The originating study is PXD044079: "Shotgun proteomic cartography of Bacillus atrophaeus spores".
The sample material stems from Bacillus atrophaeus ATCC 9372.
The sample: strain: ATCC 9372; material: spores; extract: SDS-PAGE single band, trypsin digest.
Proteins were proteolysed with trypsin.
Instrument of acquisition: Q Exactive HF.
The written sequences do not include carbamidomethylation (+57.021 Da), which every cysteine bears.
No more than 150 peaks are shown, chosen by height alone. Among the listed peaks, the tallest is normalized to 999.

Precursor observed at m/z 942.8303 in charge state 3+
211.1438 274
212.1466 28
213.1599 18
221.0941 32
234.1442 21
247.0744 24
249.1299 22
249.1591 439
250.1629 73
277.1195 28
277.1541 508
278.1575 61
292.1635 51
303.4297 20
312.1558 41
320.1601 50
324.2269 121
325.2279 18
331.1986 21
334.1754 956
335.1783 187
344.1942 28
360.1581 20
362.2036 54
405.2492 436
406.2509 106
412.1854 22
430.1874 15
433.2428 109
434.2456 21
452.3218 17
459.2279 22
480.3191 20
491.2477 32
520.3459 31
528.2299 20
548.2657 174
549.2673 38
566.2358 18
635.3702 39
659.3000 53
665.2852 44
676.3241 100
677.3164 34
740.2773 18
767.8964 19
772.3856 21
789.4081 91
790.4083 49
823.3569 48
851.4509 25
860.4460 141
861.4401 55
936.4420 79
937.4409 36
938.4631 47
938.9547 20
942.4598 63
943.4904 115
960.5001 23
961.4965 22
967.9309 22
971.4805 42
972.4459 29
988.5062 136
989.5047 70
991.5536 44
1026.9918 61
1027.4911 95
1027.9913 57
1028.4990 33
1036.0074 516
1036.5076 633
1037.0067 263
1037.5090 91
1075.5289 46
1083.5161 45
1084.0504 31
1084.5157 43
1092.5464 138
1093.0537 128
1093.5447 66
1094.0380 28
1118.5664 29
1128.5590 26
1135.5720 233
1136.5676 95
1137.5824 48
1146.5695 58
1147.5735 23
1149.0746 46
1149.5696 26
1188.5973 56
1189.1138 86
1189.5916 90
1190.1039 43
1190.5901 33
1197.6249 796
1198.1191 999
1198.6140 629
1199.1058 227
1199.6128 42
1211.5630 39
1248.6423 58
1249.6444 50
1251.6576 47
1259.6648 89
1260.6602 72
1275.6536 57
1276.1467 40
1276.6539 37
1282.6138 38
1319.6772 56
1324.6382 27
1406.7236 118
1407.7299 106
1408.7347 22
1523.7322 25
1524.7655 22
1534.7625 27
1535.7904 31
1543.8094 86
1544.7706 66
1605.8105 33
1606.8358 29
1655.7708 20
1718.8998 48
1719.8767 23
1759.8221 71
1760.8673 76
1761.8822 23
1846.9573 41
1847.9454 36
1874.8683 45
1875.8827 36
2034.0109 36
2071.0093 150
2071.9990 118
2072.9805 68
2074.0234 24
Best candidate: IYGVPLLPVDSEHSAIFQALQGEQSK 0.99
Calculated monoisotopic mass: 2825.4600 Da | Precursor error: +3.2 ppm | Explained intensity: 79% | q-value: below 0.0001 | Protein match: 1-deoxy-D-xylulose 5-phosphate reductoisomerase (dxr, A0ABM5LWK5) | Species: Bacillus atrophaeus | Observed mass: 2825.469 Da | Stretches of unproven order: I1-Y2, P8-V9, D10-E12, S25-K26
Fragment ions: y2 (234.1442); y3 (362.2036); y4 (491.2477); y5 (548.2657); y6 (676.3241); y7 (789.4081); y8 (860.4460); y9 (988.5062); y10 (1135.5720); y11 (1248.6423); y12 (1319.6772); y13 (1406.7236); y14(2+) (772.3856); y17 (1874.8683); y19 (2071.0093); y19(2+) (1036.0074); y20(2+) (1092.5464); y21(2+) (1149.0746); y22(2+) (1197.6249); y24(2+) (1275.6536); b2 (277.1541); b3 (334.1754); b4 (433.2428); y3-H2O (344.1942); y6-NH3 (659.3000); y9-NH3 (971.4805); y19-H2O(2+) (1026.9918); y19-NH3(2+) (1027.4911); y22-H2O(2+) (1188.5973); y22-NH3(2+) (1189.1138); a2 (249.1591); a4 (405.2492); internal PL (211.1438); internal PVD (312.1558); internal YGV (320.1601); internal PLL (324.2269); internal PLLPV (520.3459); internal PVDSE (528.2299); internal PLLPVD (635.3702); internal PVDSEH (665.2852); internal PL isotope (212.1466); a2 isotope (250.1629); b2 isotope (278.1575); internal PLL isotope (325.2279); b3 isotope (335.1783); a4 isotope (406.2509); b4 isotope (434.2456); y5 isotope (549.2673); y7 isotope (790.4083); y9 isotope (989.5047); y19-NH3(2+) isotope (1027.9913); y19-NH3(2+) 2nd isotope (1028.4990); y19(2+) isotope (1036.5076); y19(2+) 2nd isotope (1037.0067); y19(2+) 3rd isotope (1037.5090); y20(2+) isotope (1093.0537); y10 isotope (1136.5676); y21(2+) isotope (1149.5696); y22(2+) isotope (1198.1191); y22(2+) 2nd isotope (1198.6140); y22(2+) 3rd isotope (1199.1058); y11 isotope (1249.6444); y24(2+) isotope (1276.1467); y24(2+) 2nd isotope (1276.6539); y13 isotope (1407.7299); y13 2nd isotope (1408.7347); y17 isotope (1875.8827); y19 isotope (2071.9990)